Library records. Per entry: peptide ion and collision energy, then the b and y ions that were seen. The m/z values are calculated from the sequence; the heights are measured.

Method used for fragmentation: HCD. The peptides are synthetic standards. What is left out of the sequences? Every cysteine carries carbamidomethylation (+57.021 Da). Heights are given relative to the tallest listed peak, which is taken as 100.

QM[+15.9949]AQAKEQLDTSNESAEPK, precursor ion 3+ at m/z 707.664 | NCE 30
147.113	17	y1
244.166	100	y2
276.101	15	b2
347.138	20	b3
373.208	8	y3
531.277	26	y5
660.320	17	y6
774.363	32	y7
823.897	26	y15^2
861.395	48	y8
923.445	42	y17^2
962.443	42	y9
1077.469	43	y10
1190.554	16	y11
1318.612	10	y12

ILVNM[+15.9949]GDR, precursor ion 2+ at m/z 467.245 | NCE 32
175.119	15	y1
227.175	63	b2
247.605	1	y4^2
290.146	1	y2
304.626	5	y5^2
326.244	2	b3
347.167	9	y3
354.161	6	y6^2
410.703	4	y7^2
494.203	10	y4
608.246	58	y5
707.314	100	y6
820.398	28	y7

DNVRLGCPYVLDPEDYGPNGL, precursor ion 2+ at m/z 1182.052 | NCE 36
230.077	11	b2
303.166	13	y3
400.219	84	y4
457.241	87	y5
485.247	24	b4
598.331	7	b5
620.304	20	y6
655.352	12	b6
735.331	7	y7
815.383	37	b7
961.426	32	y9
1075.499	21	b9
1174.567	34	b10
1287.651	43	b11
1402.678	100	b12

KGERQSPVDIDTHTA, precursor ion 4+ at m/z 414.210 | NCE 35
186.124	1	b2
191.103	3	y2
215.108	1	y4^2
229.458	1	b6^3
236.137	1	b4^2
272.622	2	y5^2
300.167	5	b5^2
315.166	1	b3
328.162	23	y3
329.164	5	y6^2
343.683	84	b6^2
392.209	47	b7^2
429.209	18	y4
441.743	33	b8^2
499.257	100	b9^2
544.236	39	y5
555.799	2	b10^2
599.326	2	b5
613.312	1	b11^2
657.320	5	y6
670.334	2	y12^2
686.358	8	b6
772.347	3	y7
871.416	2	y8
882.479	1	b8
997.506	2	b9

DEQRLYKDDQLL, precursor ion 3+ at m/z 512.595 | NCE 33
132.102	100	y1
245.077	21	b2
245.186	14	y2
265.122	3	b4^2
321.664	1	b5^2
373.135	2	b3
403.196	2	b6^2
467.243	2	b7^2
524.757	16	b8^2
529.237	19	b4
582.270	26	b9^2
642.321	18	b5
646.299	19	b10^2
702.841	4	b11^2
805.384	49	b6
933.479	5	b7
1048.506	4	b8
1163.533	2	b9

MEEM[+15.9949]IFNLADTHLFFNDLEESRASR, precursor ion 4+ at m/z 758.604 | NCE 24
175.119	3	y1
261.090	56	b2
288.664	2	y5^2
353.186	1	y6^2
390.133	18	b3
474.249	11	y8^2
537.168	21	b4
574.285	7	y14^3
588.784	2	y10^2
607.967	19	y15^3
646.310	10	y16^3
650.252	15	b5
662.318	7	y11^2
669.989	22	y17^3
707.684	17	y18^3
724.813	5	b12^2
735.852	21	y12^2
745.698	49	y19^3
781.355	4	b13^2
792.394	14	y13^2
794.721	100	y20^3
797.321	4	b6
832.415	40	y21^3
860.924	7	y14^2
881.427	31	y22^3
911.448	4	y15^2
924.441	45	y23^3
967.456	13	y24^3
968.961	7	y16^2
1004.480	14	y17^2
1024.448	3	b8
1061.022	5	y18^2
1118.043	5	y19^2
1191.577	7	y20^2
1248.119	3	y21^2

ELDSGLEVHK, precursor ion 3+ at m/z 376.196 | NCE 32
142.589	1	y2^2
147.113	40	y1
192.124	3	y3^2
243.134	10	b2
256.645	2	y4^2
284.172	100	y2
313.187	18	y5^2
341.698	29	y6^2
358.161	1	b3
383.240	46	y3
385.214	39	y7^2
442.727	15	y8^2
502.214	5	b5
512.283	86	y4
615.298	1	b6
625.367	27	y5
682.388	64	y6
769.420	8	y7
884.447	4	y8